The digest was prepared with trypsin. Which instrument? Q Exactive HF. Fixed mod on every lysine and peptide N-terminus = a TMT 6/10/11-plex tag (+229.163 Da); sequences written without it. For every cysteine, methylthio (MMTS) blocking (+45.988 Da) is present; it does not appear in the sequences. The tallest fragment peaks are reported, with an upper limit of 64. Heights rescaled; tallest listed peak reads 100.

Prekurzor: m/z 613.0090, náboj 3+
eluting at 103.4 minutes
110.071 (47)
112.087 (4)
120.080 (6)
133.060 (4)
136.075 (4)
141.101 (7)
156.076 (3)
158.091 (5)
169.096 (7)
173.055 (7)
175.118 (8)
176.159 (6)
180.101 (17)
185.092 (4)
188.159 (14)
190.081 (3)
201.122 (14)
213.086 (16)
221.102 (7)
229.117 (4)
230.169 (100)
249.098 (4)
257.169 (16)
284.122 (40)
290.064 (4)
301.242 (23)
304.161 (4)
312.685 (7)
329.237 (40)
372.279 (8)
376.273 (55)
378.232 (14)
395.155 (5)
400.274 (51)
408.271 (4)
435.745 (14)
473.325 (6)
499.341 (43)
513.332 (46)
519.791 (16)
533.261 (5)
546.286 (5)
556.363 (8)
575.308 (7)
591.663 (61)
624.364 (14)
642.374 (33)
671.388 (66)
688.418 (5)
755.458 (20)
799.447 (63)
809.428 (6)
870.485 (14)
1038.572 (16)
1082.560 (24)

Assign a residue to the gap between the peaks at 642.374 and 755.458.
Gap: 113.084 | Match: leucine or isoleucine (L/I) | Residue mass: 113.084

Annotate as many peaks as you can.
y1 = 376.273, y2 = 513.332, y2++ = 257.169, y3 = 642.374, y4 = 755.458, y4++ = 378.232, y5 = 870.485, y5++ = 435.745, y7 = 1038.572, y7++ = 519.791, b1 = 329.237, b2 = 400.274, b3 = 499.341, b4 = 556.363, b5 = 671.388, b6 = 799.447, b9 = 1082.560, y3-H2O = 624.364, y3-H2O++ = 312.685, y8-NH3++ = 575.308, a1 = 301.242, a2 = 372.279, internal PA-CO = 141.101, internal PA = 169.096, internal GD = 173.055, internal DI-CO = 201.122, internal DI = 229.117, internal PAD = 284.122, imm(H) = 110.071, cleaved tag = 230.169

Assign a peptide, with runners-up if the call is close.
#1 VAVGDQPADIEHK: almost certain, 99%

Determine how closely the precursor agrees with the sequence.
Against the calculated m/z of 613.0122, the error is -5.2 ppm.

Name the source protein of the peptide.
Interferon-induced GTP-binding protein Mx1 (Mx1, P18588, Rattus norvegicus), residues 176 to 188 (shared; other genes: 1).

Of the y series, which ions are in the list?
y1, y2, y3, y4, y5 and y7.

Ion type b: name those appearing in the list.
b1, b2, b3, b4, b5, b6 and b9.